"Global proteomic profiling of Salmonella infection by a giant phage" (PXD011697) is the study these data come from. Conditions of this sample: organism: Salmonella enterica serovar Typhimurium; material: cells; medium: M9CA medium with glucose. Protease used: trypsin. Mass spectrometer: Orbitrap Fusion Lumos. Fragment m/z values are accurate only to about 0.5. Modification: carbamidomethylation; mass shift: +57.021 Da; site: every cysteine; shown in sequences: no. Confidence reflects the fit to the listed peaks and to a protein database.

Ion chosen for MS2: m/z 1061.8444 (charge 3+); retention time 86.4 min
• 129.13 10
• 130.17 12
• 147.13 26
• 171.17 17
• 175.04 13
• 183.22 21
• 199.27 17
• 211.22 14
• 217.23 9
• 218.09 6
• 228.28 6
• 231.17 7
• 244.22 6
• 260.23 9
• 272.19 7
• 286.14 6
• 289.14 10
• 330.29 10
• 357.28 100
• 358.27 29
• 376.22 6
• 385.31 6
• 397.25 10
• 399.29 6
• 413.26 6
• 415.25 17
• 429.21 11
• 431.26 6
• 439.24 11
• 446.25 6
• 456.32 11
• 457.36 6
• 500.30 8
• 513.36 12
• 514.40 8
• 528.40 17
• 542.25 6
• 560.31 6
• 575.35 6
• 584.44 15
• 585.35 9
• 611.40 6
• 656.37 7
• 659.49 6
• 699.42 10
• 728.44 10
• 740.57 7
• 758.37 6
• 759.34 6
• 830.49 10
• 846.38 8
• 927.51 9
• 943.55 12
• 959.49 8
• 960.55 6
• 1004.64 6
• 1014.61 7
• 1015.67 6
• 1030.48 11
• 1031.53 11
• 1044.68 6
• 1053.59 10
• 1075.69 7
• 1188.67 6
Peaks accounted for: 147.13 [y1], 260.23 [y2], 357.28 [y3], 456.32 [y4], 513.36 [y5], 584.44 [y6], 699.42 [y7], 830.49 [y8], 943.55 [y9], 1014.61 [y10], 199.27 [b2], 286.14 [b3], 415.25 [b4], 528.40 [b5], 758.37 [b7], 959.49 [b9], 129.13 [y1-H2O], 439.24 [y4-NH3], 397.25 [b4-H2O], 611.40 [b6-H2O], 171.17 [a2], 500.30 [a5], 358.27 [y3+i]
Top candidate: VVSEITESNGSSSM(+15.99)ASVCGASLALMDAGVPIK (80%); else VVSEITESNGSSSMASVCGASLALM(+15.99)DAGVPIK (20%)
The fragments leave the site open.
Neutral mass: 3182.511 Da